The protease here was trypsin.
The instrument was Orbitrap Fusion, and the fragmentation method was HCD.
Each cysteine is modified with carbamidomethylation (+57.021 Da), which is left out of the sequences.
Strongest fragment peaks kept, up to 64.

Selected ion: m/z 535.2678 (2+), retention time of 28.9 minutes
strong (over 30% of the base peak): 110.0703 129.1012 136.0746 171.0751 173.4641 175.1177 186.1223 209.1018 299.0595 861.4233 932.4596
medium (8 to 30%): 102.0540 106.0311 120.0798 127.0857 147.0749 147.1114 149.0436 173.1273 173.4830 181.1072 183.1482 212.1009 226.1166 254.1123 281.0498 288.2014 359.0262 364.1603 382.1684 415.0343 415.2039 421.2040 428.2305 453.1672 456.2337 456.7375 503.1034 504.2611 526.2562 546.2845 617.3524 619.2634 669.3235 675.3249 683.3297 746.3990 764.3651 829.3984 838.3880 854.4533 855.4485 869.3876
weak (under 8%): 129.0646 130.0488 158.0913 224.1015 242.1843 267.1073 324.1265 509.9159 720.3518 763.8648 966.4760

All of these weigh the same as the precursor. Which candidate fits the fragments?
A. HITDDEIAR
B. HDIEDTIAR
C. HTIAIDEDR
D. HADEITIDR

Best fit: D
Ion types: b and y; matched: 2 for A, 2 for B, 2 for C and 8 for D.

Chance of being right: 0.99
Peak labels: 110.0703 = H immonium, 932.4596 = y8, 861.4233 = y7, 175.1177 = y1, 209.1018 = b2, 102.0540 = E immonium, 181.1072 = a2, 746.3990 = y6, 453.1672 = b4, 617.3524 = y5, 526.2562 = precursor-H2O(2+), 324.1265 = b3, 158.0913 = y1-NH3